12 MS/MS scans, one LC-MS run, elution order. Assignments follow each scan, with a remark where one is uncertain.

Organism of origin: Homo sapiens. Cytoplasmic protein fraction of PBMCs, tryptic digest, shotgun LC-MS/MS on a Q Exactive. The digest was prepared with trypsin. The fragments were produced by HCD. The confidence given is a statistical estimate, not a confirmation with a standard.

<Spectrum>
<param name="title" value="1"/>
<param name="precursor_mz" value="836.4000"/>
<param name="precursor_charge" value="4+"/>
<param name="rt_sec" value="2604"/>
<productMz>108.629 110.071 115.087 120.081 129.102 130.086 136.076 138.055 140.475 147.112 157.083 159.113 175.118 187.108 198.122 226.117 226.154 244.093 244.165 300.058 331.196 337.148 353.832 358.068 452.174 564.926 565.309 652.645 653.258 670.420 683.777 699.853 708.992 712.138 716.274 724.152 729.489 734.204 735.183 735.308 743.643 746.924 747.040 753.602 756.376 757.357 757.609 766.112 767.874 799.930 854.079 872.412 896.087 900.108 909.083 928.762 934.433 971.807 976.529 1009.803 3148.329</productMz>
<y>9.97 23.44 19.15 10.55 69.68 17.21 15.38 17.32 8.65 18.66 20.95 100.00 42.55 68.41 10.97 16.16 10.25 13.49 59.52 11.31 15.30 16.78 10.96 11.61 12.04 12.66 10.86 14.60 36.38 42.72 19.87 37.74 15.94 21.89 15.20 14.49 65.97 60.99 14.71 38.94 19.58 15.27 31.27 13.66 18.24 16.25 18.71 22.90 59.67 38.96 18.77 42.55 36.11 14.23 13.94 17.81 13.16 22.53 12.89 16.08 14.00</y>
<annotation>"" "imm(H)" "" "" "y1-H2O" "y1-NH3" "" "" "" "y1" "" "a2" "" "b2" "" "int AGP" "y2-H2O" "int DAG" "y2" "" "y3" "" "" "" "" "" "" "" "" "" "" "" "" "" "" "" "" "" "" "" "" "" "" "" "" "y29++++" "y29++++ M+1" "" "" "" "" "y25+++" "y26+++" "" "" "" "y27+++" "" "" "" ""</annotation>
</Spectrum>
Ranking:
- SVEPQDAGPLERSQGDEAGGHGEDRPEPLSPK at M+1 (possible, 60%)

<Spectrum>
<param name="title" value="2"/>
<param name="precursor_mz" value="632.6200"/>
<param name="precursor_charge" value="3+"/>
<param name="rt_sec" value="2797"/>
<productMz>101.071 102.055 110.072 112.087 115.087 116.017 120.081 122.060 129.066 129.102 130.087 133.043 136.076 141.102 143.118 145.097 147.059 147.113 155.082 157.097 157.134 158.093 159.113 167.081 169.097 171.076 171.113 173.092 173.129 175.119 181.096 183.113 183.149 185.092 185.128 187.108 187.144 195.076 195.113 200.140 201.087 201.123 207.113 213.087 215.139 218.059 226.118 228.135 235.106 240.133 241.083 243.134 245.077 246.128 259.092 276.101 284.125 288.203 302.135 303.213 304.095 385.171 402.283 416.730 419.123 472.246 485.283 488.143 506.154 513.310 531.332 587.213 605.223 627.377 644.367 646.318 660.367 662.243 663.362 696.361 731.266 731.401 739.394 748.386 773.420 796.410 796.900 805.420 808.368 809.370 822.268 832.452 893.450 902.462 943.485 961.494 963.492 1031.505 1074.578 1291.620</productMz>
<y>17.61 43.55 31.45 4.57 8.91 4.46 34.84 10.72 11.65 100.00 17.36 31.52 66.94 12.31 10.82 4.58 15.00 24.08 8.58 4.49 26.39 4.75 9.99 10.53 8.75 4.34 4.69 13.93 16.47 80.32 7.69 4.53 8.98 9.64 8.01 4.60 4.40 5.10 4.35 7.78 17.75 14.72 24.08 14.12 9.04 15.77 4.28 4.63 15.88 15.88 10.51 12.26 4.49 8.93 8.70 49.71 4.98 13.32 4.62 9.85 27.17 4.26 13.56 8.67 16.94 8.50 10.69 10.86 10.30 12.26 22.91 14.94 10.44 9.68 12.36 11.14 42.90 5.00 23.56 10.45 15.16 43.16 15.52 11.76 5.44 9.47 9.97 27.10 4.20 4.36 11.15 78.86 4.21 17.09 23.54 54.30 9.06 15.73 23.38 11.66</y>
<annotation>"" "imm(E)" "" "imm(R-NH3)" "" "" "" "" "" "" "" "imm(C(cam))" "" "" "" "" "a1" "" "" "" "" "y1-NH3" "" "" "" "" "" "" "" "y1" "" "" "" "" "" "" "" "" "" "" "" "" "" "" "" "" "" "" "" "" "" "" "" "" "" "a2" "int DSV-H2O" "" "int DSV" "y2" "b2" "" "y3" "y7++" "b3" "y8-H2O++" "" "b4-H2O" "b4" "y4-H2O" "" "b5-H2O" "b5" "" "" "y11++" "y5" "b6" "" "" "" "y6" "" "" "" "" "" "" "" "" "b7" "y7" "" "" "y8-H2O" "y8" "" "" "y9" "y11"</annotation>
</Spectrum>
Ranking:
- (carb)-MEDSVGC(cam)LETAEEVKR (confident, 99%)

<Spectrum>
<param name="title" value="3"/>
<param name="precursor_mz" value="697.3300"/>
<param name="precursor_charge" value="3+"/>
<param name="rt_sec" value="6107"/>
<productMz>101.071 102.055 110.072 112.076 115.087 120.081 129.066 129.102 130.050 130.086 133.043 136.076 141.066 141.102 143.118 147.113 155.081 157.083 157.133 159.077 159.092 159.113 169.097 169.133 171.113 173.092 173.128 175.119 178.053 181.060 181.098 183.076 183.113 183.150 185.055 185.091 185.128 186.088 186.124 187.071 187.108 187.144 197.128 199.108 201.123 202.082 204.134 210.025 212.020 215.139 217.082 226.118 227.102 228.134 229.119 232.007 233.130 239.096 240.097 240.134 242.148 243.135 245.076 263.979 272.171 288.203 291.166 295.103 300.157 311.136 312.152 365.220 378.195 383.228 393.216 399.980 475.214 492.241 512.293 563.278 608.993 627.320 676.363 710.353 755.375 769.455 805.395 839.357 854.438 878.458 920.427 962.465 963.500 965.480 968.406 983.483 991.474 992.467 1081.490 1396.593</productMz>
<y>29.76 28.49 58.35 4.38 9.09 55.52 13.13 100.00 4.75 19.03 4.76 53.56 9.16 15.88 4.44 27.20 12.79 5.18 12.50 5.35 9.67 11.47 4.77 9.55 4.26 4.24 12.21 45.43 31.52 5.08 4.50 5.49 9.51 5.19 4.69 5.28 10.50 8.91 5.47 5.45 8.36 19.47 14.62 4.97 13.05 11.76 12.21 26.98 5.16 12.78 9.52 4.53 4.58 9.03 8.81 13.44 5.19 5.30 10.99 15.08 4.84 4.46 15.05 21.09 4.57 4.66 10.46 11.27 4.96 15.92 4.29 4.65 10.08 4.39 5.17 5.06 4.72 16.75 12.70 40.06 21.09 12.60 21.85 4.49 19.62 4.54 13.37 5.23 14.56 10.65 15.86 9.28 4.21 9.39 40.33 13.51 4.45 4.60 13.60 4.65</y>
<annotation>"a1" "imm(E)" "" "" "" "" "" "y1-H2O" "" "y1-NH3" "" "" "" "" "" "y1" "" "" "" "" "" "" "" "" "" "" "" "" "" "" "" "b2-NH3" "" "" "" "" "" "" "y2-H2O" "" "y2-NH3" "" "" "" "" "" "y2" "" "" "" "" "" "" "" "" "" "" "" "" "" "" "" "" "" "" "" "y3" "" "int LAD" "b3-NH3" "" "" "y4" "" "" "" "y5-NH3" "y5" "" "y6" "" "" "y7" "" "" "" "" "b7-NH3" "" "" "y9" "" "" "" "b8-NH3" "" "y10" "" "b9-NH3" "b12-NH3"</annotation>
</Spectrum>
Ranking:
- QAQQERDELADEIANSSGK at M+1 (possible, 45%)
- Q(deam)AQQERDELADEIANSSGK (unlikely, 35%)
The 1 Da shift has two readings: isotope or deamidation.

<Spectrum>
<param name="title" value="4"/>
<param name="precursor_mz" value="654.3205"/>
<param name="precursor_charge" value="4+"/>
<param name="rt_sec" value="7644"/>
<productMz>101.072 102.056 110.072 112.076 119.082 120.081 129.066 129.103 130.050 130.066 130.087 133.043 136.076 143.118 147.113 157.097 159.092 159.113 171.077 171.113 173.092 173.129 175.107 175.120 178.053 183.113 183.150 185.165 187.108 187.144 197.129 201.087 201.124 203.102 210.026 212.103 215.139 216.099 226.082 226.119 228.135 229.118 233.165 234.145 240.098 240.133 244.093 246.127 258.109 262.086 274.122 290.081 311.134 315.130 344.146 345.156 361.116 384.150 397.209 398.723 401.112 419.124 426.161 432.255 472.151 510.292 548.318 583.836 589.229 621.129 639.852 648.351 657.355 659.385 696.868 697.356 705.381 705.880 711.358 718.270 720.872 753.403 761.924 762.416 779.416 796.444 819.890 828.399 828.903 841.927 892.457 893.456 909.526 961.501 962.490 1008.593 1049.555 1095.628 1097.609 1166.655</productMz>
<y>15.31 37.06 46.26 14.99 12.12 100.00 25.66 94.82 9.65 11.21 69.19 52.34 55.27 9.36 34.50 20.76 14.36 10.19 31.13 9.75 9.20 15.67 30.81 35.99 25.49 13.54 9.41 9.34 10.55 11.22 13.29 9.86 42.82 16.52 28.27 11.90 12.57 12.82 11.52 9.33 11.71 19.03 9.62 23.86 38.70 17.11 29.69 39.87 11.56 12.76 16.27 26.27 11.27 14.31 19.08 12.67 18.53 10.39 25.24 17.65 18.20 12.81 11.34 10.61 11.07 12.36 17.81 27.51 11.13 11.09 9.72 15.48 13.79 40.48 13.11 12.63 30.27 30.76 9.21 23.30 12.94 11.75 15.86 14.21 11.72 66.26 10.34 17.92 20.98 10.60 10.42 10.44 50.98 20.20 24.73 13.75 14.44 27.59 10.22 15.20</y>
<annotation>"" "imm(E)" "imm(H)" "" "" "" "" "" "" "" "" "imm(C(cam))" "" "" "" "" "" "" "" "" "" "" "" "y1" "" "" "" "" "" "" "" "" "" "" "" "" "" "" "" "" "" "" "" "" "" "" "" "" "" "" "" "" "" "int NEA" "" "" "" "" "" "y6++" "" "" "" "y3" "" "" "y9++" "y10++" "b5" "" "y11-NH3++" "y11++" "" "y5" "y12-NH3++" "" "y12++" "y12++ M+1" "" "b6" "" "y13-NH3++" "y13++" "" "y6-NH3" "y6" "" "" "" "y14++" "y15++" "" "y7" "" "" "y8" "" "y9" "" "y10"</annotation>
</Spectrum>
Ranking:
- (carb)-VEDMAELTC(cam)LNEASVLHNLKER (confident, 99%)

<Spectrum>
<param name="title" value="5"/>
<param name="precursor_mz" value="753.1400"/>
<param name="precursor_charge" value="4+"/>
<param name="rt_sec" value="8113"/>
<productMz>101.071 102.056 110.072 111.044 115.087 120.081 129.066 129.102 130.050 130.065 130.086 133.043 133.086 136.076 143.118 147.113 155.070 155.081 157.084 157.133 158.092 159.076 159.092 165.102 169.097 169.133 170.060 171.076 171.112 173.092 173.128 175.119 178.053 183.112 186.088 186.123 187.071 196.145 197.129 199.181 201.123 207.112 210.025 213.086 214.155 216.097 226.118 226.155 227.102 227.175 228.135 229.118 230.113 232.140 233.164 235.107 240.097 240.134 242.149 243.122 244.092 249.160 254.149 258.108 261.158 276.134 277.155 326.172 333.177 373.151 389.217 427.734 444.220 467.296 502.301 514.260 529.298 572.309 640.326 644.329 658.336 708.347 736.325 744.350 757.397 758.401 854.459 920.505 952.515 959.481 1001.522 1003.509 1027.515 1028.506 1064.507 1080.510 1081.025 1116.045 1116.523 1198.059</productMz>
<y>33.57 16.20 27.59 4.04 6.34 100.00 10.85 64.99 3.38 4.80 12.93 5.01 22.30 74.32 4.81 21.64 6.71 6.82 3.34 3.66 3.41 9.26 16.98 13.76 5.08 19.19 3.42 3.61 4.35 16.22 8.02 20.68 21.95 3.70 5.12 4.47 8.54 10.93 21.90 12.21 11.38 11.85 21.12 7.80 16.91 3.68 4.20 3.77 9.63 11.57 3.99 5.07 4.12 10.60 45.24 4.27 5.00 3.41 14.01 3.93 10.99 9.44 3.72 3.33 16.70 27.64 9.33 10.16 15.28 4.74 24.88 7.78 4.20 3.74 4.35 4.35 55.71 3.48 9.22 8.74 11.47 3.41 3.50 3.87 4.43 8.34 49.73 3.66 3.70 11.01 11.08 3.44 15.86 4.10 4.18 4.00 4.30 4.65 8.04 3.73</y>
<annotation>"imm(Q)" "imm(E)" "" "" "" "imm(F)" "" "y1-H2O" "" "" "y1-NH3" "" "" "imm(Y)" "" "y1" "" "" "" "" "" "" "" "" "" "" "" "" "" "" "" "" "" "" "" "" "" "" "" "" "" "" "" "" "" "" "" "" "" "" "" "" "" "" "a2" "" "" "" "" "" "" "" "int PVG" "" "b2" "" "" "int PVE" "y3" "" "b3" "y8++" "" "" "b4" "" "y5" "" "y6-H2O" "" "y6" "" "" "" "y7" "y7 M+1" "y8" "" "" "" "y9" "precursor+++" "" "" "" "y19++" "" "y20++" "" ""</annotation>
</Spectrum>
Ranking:
- IFQILYANEGESKKEQEFPVEPVGEK at M+1 (probable, 85%)

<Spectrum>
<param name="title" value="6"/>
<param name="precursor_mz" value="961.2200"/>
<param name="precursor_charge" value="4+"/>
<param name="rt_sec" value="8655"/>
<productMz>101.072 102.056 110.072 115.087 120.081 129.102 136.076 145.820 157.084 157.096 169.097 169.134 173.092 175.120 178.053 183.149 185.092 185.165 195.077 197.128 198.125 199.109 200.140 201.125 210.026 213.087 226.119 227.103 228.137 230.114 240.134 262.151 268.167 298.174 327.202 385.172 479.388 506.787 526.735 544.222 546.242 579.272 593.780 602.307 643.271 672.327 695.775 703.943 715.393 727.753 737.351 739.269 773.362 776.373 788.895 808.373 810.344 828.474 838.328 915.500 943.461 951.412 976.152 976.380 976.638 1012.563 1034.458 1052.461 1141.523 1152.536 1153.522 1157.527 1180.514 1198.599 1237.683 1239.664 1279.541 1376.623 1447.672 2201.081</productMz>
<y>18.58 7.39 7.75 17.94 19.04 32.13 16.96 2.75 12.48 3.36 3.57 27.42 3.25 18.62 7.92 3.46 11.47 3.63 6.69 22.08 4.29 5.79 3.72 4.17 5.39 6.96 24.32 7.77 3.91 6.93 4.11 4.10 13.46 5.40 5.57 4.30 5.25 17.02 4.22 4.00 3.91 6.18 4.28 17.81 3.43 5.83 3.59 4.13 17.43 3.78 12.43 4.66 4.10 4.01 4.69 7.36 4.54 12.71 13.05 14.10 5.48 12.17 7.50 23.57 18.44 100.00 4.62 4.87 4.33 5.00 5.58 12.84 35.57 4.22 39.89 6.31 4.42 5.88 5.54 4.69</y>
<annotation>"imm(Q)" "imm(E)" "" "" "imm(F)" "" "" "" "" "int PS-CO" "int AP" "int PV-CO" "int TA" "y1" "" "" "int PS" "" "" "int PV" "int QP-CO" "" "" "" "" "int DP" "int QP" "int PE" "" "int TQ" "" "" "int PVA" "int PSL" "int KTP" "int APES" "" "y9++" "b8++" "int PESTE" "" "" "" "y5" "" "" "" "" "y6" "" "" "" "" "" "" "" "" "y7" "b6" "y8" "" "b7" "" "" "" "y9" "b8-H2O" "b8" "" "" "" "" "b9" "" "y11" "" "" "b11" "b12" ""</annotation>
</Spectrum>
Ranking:
- VC(cam)RDC(cam)FLTQPVAPESTEKTPTADPQPSLLC(cam)GPLR at M+1 (probable, 85%)

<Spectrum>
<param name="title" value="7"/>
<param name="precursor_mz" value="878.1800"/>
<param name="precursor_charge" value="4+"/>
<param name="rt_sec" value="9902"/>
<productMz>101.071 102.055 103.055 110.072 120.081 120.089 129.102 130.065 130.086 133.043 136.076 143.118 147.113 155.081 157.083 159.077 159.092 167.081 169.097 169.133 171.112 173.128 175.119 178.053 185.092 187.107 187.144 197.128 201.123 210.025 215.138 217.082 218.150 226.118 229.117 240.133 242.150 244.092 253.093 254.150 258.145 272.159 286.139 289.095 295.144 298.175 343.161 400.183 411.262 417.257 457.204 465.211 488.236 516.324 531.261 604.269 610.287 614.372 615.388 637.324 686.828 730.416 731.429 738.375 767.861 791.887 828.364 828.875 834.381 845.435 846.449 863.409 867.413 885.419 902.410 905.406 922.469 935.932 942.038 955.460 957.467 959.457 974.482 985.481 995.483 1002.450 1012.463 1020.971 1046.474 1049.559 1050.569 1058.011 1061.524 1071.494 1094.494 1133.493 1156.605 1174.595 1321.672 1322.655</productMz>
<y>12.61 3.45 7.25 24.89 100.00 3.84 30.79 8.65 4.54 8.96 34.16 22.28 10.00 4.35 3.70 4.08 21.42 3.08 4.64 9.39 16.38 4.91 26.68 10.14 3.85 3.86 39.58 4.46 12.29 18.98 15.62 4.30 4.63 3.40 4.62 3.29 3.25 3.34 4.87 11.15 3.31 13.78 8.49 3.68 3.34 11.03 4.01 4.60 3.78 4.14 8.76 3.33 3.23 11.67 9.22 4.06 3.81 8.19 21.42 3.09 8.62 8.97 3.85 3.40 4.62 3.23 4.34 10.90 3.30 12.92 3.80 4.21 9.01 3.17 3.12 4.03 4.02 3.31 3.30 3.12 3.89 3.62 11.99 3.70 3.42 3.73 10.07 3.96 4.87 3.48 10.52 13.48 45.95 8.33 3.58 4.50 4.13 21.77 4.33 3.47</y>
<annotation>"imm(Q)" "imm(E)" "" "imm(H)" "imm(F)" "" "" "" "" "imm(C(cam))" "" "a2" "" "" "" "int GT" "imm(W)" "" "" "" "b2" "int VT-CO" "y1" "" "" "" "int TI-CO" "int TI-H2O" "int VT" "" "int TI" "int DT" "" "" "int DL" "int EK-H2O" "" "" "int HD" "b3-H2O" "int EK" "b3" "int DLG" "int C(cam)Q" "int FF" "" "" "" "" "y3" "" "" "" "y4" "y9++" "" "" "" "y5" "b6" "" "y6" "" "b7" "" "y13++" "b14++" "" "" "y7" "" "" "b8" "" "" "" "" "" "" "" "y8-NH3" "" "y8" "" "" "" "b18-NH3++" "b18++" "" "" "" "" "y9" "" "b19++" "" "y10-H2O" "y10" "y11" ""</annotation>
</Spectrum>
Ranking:
- AVTIHDTEKC(cam)QAWDLGTNFFLSEDDVVNKR at M+1 (probable, 90%)

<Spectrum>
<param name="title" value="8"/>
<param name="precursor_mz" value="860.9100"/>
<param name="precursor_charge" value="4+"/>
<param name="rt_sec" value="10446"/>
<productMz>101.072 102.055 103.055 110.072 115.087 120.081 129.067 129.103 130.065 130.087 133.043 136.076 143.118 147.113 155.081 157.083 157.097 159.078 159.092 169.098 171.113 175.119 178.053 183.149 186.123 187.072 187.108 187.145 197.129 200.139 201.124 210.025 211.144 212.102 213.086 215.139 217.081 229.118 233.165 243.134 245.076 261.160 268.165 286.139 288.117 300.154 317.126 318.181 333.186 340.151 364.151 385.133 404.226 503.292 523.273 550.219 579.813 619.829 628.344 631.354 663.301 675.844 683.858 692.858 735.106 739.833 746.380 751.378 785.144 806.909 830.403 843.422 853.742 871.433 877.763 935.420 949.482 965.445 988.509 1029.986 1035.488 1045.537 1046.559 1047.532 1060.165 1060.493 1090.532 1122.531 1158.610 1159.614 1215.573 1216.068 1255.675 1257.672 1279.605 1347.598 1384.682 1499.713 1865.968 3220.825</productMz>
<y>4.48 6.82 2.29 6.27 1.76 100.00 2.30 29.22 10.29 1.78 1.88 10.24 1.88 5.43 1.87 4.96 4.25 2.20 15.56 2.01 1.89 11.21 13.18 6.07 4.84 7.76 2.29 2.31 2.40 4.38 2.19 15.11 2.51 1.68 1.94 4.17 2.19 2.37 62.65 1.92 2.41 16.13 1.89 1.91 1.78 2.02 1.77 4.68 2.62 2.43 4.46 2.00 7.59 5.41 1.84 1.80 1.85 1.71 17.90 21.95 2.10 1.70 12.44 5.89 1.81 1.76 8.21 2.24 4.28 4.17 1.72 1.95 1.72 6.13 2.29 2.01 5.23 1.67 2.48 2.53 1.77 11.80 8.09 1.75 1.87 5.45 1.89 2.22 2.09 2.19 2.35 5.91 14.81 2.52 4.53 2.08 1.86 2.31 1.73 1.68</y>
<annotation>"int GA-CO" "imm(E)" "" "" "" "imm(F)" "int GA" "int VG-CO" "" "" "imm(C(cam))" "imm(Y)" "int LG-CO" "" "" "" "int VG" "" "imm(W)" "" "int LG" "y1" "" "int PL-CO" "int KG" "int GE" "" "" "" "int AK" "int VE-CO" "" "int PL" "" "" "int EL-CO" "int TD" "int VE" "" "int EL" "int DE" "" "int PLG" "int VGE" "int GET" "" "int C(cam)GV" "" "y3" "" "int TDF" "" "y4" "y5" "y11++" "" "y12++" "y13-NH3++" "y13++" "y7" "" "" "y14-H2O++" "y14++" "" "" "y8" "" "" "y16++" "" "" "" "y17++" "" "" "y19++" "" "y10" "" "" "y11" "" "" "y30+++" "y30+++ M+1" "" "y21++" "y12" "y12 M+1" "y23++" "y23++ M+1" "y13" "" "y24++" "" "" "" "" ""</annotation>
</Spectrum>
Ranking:
- YVGETDFAKGEWC(cam)GVELDEPLGKNDGAVAGTR (confident, 99%)

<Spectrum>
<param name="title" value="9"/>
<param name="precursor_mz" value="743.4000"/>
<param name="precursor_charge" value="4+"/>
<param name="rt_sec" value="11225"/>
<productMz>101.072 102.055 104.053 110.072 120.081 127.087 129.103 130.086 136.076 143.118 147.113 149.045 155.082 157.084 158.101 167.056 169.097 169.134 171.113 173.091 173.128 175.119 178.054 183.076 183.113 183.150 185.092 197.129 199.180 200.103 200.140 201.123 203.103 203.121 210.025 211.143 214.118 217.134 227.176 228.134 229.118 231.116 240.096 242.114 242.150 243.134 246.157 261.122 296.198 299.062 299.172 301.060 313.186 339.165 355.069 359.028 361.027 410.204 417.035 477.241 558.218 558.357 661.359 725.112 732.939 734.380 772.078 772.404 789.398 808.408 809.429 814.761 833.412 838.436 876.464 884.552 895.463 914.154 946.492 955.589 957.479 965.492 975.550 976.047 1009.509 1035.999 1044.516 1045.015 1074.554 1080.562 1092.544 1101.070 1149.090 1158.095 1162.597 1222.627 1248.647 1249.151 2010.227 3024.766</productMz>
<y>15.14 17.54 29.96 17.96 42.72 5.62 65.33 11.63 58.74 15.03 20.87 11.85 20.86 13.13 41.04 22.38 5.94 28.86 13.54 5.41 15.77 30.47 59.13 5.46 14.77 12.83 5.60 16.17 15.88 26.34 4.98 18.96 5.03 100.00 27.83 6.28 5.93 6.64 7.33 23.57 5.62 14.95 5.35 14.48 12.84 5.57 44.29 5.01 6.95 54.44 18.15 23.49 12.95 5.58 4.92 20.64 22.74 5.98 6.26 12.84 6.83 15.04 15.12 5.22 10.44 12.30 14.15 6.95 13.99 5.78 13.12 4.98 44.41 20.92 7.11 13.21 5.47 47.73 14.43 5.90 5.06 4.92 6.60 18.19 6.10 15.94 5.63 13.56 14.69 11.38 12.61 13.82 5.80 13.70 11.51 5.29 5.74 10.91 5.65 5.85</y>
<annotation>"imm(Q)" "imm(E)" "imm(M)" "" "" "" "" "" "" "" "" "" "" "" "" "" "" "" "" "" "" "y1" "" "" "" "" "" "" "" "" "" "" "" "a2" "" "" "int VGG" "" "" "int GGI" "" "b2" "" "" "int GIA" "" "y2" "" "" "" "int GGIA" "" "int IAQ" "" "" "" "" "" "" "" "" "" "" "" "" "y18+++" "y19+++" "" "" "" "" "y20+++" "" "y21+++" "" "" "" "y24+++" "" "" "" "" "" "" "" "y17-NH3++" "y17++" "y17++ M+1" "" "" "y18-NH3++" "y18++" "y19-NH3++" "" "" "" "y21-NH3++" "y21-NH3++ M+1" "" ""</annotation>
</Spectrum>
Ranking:
- MVGGIAQIIAAQEEMLRKERELEEAR (probable, 90%)

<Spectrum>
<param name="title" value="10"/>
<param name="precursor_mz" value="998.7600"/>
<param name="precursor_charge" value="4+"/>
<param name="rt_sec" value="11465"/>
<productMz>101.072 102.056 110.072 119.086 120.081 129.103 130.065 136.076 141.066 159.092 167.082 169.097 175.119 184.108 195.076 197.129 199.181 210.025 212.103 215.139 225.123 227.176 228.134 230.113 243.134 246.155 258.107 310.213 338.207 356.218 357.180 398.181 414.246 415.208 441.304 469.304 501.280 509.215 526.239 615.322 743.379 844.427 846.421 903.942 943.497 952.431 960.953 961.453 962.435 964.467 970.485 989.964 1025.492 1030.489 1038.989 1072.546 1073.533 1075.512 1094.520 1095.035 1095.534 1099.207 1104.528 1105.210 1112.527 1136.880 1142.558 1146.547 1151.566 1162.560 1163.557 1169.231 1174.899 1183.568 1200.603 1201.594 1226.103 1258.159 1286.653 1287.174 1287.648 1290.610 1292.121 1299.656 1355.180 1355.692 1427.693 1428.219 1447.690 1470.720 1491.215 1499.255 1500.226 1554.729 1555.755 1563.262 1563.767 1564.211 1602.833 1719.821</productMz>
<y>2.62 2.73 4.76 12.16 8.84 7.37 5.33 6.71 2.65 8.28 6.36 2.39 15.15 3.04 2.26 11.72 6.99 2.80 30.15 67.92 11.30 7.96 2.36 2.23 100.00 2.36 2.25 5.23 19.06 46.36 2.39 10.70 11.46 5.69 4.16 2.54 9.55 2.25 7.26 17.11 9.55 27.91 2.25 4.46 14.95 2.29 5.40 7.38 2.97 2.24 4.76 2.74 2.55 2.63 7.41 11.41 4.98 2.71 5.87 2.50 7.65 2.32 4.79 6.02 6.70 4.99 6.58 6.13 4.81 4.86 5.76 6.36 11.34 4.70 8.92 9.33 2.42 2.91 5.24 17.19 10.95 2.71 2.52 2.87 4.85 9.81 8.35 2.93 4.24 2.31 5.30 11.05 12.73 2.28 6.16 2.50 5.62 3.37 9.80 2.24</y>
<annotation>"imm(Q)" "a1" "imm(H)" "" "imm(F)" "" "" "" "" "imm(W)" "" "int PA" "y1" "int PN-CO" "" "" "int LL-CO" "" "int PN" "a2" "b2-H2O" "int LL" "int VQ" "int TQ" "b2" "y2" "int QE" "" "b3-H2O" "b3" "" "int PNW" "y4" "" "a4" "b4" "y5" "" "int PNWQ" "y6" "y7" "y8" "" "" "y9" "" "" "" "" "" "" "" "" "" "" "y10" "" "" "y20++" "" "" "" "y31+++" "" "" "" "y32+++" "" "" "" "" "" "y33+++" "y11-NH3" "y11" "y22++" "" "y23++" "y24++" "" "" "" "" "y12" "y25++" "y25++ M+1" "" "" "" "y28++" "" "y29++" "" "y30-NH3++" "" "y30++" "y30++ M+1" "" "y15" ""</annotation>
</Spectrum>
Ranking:
- ELLLPNWQGSGSHGLTIAQRDDGVFVQEVTQNSPAAR at M+1 (likely, 70%)
- ELLLPNWQ(deam)GSGSHGLTIAQRDDGVFVQEVTQNSPAAR (unlikely, 10%)
- ELLLPN(deam)WQGSGSHGLTIAQRDDGVFVQEVTQNSPAAR (unlikely, 5%)

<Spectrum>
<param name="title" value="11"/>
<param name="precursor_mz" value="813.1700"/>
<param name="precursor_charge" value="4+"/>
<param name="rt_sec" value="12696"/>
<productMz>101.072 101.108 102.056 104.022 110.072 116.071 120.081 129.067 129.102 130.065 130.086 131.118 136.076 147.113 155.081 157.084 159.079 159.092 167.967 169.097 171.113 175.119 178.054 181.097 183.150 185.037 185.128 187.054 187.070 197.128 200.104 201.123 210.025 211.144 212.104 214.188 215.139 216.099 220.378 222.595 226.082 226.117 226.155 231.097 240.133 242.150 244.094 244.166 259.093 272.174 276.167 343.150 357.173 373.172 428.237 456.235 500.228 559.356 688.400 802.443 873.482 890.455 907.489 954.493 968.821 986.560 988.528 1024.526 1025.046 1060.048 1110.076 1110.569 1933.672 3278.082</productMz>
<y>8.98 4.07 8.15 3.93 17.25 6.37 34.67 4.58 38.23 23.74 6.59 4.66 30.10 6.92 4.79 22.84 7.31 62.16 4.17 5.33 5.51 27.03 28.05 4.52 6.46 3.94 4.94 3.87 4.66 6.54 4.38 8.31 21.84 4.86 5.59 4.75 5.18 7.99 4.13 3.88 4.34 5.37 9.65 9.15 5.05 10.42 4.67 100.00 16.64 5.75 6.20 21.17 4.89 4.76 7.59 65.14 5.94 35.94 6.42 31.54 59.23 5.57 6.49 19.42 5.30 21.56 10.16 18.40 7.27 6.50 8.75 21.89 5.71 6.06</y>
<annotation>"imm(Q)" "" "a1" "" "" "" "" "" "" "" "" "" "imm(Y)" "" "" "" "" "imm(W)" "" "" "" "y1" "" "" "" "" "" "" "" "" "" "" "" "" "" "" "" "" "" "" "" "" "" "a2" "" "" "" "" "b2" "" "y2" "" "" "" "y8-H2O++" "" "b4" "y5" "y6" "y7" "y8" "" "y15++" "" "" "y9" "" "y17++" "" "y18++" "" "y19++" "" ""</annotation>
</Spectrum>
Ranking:
- EEIQSSISGVTAAYN(deam)REQLWLANEGLITR (possible, 50%)
- EEIQSSISGVTAAYNREQ(deam)LWLANEGLITR (unlikely, 35%)
- EEIQSSISGVTAAYNREQLWLANEGLITR at M+1 (unlikely, 5%)

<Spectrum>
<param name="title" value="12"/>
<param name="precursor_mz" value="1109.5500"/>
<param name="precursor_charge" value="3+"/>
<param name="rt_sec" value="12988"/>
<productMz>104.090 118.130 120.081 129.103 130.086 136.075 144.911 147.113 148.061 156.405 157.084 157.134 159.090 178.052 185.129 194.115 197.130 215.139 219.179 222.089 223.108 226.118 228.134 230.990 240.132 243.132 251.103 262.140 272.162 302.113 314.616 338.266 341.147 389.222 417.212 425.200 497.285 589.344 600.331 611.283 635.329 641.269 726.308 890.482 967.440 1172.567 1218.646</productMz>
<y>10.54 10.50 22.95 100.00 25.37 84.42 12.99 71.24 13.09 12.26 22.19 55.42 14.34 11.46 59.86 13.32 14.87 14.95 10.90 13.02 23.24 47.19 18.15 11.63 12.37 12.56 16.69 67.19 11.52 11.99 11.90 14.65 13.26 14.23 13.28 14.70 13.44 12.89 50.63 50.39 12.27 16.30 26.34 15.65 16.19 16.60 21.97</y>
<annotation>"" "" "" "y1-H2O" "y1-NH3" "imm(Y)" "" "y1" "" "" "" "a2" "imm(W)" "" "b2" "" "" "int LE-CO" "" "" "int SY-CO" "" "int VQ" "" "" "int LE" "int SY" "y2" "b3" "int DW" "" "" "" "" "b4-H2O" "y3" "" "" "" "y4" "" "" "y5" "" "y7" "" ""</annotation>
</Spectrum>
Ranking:
- LASYLDKVQALEEANNDLENKIQDWYDK at M+1 (probable, 85%)